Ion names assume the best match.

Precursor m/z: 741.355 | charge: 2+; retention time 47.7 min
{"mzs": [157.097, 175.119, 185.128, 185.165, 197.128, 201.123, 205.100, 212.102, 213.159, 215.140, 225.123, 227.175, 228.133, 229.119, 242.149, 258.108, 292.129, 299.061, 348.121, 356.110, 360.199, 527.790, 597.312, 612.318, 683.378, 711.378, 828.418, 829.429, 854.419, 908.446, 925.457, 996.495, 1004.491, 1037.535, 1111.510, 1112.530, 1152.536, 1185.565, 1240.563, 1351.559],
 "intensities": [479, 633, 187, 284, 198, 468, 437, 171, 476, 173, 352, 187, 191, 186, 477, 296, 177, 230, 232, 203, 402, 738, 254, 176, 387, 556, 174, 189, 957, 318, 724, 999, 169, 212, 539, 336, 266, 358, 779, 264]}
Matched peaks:
* 996.495 = y_9
* 854.419 = y_7
* 1240.563 = y_11
* 925.457 = y_8
* 175.119 = y_1
* 1111.510 = y_10
* 242.149 = b_2
* 225.123 = b_2-NH3
* 258.108 = int(DAA)
* 597.312 = y_4
Hits:
1) LQEDAAGAEQFFR (0.99)
Formula: C65H96N18O22; Theoretical neutral mass: 1480.6947 Da; Share of listed intensity explained: 41%; Bonds covered: 7 of 12; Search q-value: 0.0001; Organism: Madurella mycetomatis; Precursor neutral mass: 1480.695 Da; Order not shown by the fragments: L1-Q2, G7-E9, Q10-F12

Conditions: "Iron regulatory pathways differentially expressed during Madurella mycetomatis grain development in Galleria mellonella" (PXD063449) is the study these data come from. This one is from Madurella mycetomatis. Sample conditions: strain: MM55; material: mycelia; treatment: iron limitation; time: 7 days; medium: iron-deplete yeast nitrogen base with glucose and glutamine, pH 6.5; extract: SDS lysate, FASP tryptic digest. Protein cleavage by trypsin. Instrument used: Q Exactive. Fragmentation used: HCD.